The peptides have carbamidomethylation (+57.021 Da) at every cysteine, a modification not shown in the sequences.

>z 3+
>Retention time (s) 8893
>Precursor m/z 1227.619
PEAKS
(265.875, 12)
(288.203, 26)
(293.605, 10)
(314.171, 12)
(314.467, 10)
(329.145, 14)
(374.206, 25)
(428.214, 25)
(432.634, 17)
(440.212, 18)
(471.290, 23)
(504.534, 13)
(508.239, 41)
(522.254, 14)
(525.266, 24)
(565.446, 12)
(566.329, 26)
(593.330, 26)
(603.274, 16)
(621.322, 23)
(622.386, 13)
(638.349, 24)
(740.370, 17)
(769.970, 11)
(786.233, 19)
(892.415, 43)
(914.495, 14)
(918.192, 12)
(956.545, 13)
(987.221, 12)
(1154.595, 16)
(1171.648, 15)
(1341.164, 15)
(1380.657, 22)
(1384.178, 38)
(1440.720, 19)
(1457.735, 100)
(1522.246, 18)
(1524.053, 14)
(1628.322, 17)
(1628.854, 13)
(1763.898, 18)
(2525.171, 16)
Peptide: VVDNPIYLSDMGAALTGAESHELQDVLEEINIPK
Assignment confidence: 60%
Lower-ranked matches: anything else (prob. 40%)
Measured neutral mass: 3679.835 Da
Fragment annotation: 508.239 (b5-NH3); 1384.178 (y26²⁺); 428.214 (b4); 374.206 (internal-PIY); 638.349 (b6); 525.266 (b5); 621.322 (b6-NH3); 471.290 (y4); 1440.720 (y27²⁺); 1763.898 (y15); 440.212 (internal-DNPI); 1522.246 (y28²⁺); 329.145 (internal-VDN); 914.495 (b8); 314.171 (b3)

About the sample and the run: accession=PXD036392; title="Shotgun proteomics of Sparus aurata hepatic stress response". Material from Sparus aurata was analysed. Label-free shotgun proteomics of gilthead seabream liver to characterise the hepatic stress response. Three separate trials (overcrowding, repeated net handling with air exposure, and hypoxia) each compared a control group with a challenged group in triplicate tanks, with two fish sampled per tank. Sample details: material: liver; trial: net handling; time: 45 days. Cleaved with trypsin. The instrument was Q Exactive.